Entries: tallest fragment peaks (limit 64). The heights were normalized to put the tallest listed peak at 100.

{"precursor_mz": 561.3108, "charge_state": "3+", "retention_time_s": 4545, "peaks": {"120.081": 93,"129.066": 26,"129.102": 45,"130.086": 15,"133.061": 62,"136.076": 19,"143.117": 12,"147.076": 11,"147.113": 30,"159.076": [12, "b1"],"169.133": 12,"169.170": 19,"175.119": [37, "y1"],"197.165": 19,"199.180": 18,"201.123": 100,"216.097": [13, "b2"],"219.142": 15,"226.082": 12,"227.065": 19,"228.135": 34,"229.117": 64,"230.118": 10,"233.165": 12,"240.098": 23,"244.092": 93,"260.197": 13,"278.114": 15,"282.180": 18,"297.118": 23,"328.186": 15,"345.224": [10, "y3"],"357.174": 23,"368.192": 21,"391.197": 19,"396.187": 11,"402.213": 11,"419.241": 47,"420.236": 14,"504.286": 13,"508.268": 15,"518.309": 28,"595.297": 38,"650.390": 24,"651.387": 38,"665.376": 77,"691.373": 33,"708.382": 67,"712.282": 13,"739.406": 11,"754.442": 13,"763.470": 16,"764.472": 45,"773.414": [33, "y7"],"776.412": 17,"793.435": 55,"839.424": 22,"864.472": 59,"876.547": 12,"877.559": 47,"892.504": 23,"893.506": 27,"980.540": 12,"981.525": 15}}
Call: [+57.0215]-TGAIVDVPVGEELLGR (25%)

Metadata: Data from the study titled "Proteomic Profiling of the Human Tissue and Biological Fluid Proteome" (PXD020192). Taxon: Homo sapiens. Recorded for this sample: material: frontal cortex; clinical group: normal. Peptides were generated by digestion with trypsin. Instrument used: Q Exactive HF. Fragmentation used: HCD.